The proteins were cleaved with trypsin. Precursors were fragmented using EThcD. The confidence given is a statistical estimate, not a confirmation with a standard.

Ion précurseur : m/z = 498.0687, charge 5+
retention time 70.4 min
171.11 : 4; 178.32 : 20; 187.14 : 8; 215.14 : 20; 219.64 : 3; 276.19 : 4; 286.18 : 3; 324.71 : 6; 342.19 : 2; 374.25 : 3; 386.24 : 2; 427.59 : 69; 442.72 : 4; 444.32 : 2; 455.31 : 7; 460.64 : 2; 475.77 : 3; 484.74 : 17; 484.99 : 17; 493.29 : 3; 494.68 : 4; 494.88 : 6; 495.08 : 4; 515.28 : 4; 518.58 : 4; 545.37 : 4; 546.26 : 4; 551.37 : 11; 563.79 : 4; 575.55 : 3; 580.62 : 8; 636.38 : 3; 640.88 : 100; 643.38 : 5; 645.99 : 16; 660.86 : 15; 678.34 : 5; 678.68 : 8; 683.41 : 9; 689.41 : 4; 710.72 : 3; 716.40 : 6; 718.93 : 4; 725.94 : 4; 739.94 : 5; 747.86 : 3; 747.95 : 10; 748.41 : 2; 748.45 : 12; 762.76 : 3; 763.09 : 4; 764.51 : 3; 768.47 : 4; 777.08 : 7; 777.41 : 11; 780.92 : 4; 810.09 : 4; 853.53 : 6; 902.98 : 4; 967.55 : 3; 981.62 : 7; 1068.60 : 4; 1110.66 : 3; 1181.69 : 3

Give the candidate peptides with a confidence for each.
  RALPLPVSVPSHC[+57.0215]ELMRPAAER (confidence 0.99)

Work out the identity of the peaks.
219.64 [b4++], 276.19 [b5++], 286.18 [int(VSV)], 324.71 [b6++], 342.19 [z6++], 374.25 [b7++], 455.31 [c4+], 518.58 [y13+++], 546.26 [z14+++], 551.37 [b5+], 580.62 [y15+++], 636.38 [c12++], 645.99 [y17+++], 678.34 [z18+++], 678.68 [z18+++ M+1], 716.40 [c13++], 764.51 [c7+], 777.08 [c21+++], 777.41 [y21+++], 780.92 [c14++], 902.98 [c16++]

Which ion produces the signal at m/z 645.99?
The identity of the m/z 645.99 peak is y17+++: the last 17 residues (PVSVPSHCELMRPAAER), charge 3+.

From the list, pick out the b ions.
b4, b5, b6 and b7.

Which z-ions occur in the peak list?
z6, z14 and z18.

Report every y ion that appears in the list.
y13, y15, y17 and y21.